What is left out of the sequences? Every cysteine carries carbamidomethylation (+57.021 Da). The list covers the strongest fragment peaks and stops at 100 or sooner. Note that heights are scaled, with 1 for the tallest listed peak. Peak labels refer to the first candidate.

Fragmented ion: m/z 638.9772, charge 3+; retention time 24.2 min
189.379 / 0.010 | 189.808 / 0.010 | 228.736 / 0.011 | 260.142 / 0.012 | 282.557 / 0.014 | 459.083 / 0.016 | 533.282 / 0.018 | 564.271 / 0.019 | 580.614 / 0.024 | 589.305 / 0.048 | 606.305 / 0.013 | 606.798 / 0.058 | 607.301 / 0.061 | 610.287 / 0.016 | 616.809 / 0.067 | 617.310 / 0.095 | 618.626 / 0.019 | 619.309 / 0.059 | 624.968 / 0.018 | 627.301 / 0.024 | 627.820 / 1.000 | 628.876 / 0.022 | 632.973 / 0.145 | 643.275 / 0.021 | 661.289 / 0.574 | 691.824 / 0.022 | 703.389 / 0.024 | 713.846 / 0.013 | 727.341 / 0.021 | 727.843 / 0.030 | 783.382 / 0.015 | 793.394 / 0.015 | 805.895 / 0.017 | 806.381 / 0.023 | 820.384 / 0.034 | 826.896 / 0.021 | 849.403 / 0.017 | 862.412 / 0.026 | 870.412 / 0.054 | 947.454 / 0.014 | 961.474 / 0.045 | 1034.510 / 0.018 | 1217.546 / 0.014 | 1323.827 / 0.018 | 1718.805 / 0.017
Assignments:
  533.282 y4
  619.309 y10-NH3++
  627.820 y10++
  632.973 precursor-H2O+++
  643.275 b7-H2O
  661.289 b7
  691.824 b13++
  703.389 y6
  727.341 b14++
  727.843 b14++ iso1
  783.382 y13-NH3++
  820.384 b15++
  826.896 y14-NH3++
  870.412 y15-NH3++
  961.474 y8
Top hit: ASSSGRDHREEGLAWTR
Reliability: strong, 90%
Modified residues: none | Error: +0.3 ppm | Explained intensity: 74% | Bond coverage: 6 of 16 | Species: Chaetomium thermophilum | Neutral mass: 1913.910 Da | Stretches of unproven order: A1-D7, H8-R9, G12-L13, T16-R17

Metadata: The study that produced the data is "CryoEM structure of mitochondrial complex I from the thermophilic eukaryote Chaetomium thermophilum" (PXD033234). Species: Thermochaetoides thermophila. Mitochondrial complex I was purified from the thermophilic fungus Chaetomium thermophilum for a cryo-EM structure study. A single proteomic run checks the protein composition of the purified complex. Sample details: material: purified mitochondrial complex I. The digesting enzyme was trypsin. Instrument used: Orbitrap Fusion Lumos. Fragmentation used: HCD.